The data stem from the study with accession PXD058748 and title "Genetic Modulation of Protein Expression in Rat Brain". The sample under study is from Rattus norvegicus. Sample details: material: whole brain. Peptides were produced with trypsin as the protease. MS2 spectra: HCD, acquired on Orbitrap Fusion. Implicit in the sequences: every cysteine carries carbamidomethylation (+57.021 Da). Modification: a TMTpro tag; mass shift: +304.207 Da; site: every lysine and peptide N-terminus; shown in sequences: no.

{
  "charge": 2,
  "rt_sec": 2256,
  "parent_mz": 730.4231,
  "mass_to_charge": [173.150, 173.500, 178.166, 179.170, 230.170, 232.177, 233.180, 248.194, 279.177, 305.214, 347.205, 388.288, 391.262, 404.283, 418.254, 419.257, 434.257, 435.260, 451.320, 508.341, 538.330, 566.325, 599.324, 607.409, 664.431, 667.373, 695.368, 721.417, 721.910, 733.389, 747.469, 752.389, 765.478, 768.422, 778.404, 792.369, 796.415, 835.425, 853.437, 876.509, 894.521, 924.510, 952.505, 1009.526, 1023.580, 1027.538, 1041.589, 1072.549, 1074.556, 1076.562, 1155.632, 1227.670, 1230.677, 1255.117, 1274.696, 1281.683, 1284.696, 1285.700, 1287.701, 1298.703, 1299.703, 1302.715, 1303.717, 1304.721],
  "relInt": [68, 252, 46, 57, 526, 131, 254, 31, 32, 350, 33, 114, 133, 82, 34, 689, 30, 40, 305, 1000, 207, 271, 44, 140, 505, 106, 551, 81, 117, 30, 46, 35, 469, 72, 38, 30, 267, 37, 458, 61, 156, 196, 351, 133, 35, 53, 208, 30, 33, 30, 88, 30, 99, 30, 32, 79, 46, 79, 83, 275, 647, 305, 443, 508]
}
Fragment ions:
305.21 → tag ion
391.26 → a_1
419.26 → b_1
451.32 → y_1
508.34 → y_2
538.33 → a_2
566.33 → b_2
607.41 → y_3
664.43 → y_4
667.37 → a_3
695.37 → b_3
721.42 → parent-H2O^2
721.91 → parent-NH3^2
747.47 → y_5-H2O
765.48 → y_5
768.42 → a_4
778.40 → b_4-H2O
796.42 → b_4
835.43 → b_5-H2O
853.44 → b_5
876.51 → y_6-H2O
894.52 → y_6
924.51 → a_6
952.51 → b_6
1009.53 → b_7
1023.58 → y_7-H2O
1041.59 → y_7
Proposed sequence: NFETGVGK (prob. 99%)
Formula: C53[13C]14H108N12[15N]4O19
Calculated monoisotopic mass: 1458.8328 Da
Error: -0.8 ppm
Explained intensity: 59%
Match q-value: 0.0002
Source protein: Carnitine O-palmitoyltransferase 2, mitochondrial (Cpt2, P18886)
Species: Rattus norvegicus
Precursor neutral mass: 1458.832 Da